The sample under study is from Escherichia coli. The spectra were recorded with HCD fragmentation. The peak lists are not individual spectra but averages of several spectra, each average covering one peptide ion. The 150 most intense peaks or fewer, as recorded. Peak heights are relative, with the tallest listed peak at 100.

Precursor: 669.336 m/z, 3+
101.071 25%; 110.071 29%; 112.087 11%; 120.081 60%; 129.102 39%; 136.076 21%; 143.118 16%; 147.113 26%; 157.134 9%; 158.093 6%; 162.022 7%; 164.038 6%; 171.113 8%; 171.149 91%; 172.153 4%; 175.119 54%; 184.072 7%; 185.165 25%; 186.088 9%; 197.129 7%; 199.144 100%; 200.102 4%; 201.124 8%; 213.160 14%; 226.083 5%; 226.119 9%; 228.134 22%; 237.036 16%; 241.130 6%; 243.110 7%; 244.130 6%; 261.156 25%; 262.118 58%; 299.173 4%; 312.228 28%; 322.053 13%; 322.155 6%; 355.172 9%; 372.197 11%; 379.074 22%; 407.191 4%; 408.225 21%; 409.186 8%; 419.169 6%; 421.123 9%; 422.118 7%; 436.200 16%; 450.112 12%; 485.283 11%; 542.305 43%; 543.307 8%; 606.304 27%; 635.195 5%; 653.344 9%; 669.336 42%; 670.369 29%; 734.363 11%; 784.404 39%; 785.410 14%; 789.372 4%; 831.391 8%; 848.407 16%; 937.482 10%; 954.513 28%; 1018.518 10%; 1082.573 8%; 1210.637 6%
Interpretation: [Benzoyl]-VVIVGC[Carbamidomethyl]GAQGLNQGLNM[Oxidation]R
Estimated confidence: 0.90
Mods: benzoylation on the N-terminus, carbamidomethylation on C6 and oxidation on M17
Molecular formula: C85H140N26O26S2
Monoisotopic mass: 2004.9874 Da
Intensity explained: 34%
Cleavages seen: 7 of 17
Protein: Ketol-acid reductoisomerase (NADP(+)) (ilvC, P05793)
Order not shown by the fragments: V1-Q9, G10-L11, G14-L15
Assigned peaks: 175.119 is y_1; 322.155 is y_2; 436.200 is y_3; 606.304 is y_5; 734.363 is y_6; 848.407 is y_7; 1018.518 is y_9; 158.093 is y_1-NH3; 372.197 is y_3-CH4SO; 419.169 is y_3-NH3; 485.283 is y_4-CH4SO; 542.305 is y_5-CH4SO; 670.369 is y_6-CH4SO; 784.404 is y_7-CH4SO; 954.513 is y_9-CH4SO; 1082.573 is y_10-CH4SO; 1210.637 is y_12-CH4SO; 669.336 is prec+++; 101.071 is immonium Q; 112.087 is immonium R-NH3; 543.307 is y_5-CH4SO isotope; 785.410 is y_7-CH4SO isotope